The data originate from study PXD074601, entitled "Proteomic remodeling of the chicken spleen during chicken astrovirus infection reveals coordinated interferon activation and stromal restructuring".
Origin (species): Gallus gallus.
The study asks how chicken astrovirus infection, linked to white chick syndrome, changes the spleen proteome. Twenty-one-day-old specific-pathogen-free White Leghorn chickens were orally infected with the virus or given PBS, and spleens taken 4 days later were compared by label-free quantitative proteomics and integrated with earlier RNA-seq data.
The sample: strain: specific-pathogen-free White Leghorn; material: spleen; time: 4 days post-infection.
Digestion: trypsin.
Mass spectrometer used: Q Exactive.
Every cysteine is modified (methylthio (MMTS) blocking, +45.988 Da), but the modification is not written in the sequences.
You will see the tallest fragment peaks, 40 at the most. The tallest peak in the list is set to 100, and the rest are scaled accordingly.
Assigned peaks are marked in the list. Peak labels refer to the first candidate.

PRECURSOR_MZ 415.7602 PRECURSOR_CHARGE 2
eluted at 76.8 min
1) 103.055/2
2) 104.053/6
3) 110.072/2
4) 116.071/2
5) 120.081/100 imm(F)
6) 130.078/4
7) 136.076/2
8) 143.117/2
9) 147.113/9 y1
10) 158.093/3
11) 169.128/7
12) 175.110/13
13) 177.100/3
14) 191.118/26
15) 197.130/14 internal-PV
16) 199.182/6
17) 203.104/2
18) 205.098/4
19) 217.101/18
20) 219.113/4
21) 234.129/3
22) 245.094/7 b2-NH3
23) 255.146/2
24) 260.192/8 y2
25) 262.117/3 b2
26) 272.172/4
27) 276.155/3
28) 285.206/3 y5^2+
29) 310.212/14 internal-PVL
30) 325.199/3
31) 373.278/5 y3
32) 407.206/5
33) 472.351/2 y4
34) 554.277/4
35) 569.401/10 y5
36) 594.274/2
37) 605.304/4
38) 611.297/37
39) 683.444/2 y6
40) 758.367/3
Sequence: FNPVLLK, high
Modifications: none
Elemental formula: C41H67N9O9
Monoisotopic mass: 829.5062 Da
Matched intensity: 50%
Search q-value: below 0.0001
Protein: N-fatty-acyl-amino acid synthase/hydrolase PM20D1 (PM20D1, Q5ZL18)
Location: 463-469
Order not fixed by the main ion series: none